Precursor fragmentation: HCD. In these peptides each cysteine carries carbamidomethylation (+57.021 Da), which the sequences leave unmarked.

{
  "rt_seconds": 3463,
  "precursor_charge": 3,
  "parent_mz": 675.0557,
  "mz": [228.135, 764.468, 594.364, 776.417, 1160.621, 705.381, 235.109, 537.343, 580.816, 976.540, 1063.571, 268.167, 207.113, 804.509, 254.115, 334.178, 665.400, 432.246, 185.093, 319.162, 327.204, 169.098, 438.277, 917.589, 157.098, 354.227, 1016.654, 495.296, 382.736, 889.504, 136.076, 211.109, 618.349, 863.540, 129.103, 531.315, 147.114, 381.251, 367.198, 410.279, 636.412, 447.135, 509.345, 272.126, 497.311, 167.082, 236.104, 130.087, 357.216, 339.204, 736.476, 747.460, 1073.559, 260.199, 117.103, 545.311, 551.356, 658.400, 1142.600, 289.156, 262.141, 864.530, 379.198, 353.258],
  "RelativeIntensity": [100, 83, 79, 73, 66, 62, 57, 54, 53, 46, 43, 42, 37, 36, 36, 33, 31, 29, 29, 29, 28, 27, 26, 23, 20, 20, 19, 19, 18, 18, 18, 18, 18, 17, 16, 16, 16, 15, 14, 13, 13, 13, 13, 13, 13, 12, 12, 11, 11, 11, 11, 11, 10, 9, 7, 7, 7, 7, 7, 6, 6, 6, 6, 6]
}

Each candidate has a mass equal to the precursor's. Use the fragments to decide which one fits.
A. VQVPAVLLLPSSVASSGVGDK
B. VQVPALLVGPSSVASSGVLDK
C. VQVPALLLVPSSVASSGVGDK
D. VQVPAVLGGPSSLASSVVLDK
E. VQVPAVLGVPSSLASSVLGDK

Candidate E.

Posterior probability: 99%
Annotated peaks: 129.103 is y1-H2O, 130.087 is y1-NH3, 147.114 is y1, 157.098 is internal-GV, 167.082 is internal-PS-H2O, 169.098 is internal-PA, 185.093 is internal-PS, 211.109 is b2-NH3, 228.135 is b2, 254.115 is internal-PSS-H2O, 262.141 is y2, 268.167 is internal-VPA, 272.126 is internal-PSS, 319.162 is y3, 327.204 is b3, 357.216 is internal-SVLG, 381.251 is internal-PAVL, 432.246 is y4, 495.296 is b5, 531.315 is y5, 537.343 is internal-PAVLGV, 580.816 is y12^2+, 594.364 is b6, 618.349 is y6, 705.381 is y7, 736.476 is a8, 764.468 is b8, 776.417 is y8, 863.540 is b9, 889.504 is y9, 976.540 is y10, 1063.571 is y11, 1160.621 is y12